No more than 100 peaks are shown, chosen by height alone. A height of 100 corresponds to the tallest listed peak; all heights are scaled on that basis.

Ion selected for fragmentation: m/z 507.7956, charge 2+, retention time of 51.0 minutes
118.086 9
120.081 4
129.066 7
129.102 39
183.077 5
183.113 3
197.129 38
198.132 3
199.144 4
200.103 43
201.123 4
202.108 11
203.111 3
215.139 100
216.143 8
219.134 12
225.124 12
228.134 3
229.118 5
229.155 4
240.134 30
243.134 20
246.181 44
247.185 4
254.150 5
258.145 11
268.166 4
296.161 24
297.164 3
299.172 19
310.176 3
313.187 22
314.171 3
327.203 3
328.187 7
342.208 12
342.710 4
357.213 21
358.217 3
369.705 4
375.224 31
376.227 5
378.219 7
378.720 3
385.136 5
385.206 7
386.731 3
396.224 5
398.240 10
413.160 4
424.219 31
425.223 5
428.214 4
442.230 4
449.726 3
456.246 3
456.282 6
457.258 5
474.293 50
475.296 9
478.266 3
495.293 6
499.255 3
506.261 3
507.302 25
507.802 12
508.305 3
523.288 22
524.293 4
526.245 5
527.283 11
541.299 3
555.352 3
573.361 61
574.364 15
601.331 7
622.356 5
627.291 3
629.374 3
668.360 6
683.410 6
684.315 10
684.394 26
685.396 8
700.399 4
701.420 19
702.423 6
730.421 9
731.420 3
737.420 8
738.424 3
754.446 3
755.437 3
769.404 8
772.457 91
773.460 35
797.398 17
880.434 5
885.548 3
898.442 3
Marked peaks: 118.086 y1 +V, 246.181 y2 +K, 375.224 y3 +E, 474.293 y4 +V, 573.361 y5 +V, 701.420 y6 +Q, 772.457 y7 +A, 386.731 y7(2+), 885.548 y8 +I, 243.134 b2 +EI, 314.171 b3 +A, 442.230 b4 +Q, 541.299 b5 +V, 769.404 b7 +VE, 229.155 y2-NH3, 357.213 y3-H2O, 456.282 y4-H2O, 555.352 y5-H2O, 683.410 y6-H2O, 684.394 y6-NH3, 342.208 y6-H2O(2+), 754.446 y7-H2O, 755.437 y7-NH3, 378.219 y7-NH3(2+), 225.124 b2-H2O, 296.161 b3-H2O, 424.219 b4-H2O, 523.288 b5-H2O, 622.356 b6-H2O, 215.139 a2, 199.144 int VV, 200.103 int AQ, 201.123 int VE-CO, 228.134 int QV, 229.118 int VE, 240.134 int EK-H2O, 258.145 int EK, 299.172 int AQV, 310.176 int VVE-H2O, 313.187 int IAQ, 327.203 int QVV, 328.187 int VVE, 398.240 int AQVV, 456.246 int QVVE, 216.143 a2+i, 247.185 y2+i, 297.164 b3-H2O+i, 342.710 y6-H2O(2+)+i, 358.217 y3-H2O+i, 376.227 y3+i, 378.720 y7-NH3(2+)+i, 425.223 b4-H2O+i, 475.296 y4+i, 524.293 b5-H2O+i, 574.364 y5+i, 685.396 y6-NH3+i, 702.423 y6+i, 773.460 y7+i
Plausible peptides:
#1 EIAQVVEKV | 99%
Calculated mass: 1013.5757 Da
Precursor error: +0.9 ppm
Matched intensity: 74%
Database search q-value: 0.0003
Organism: Homo sapiens
Precursor neutral mass: 1013.577 Da
Residues whose order the peaks leave open: none

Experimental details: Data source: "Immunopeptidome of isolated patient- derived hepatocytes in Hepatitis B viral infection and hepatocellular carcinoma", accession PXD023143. Derived from Homo sapiens. The sample: extract: HLA-I bound peptides (immunoprecipitation). Proteolytic digestion was not part of the sample preparation. Run on Orbitrap Fusion Lumos, fragmented with HCD.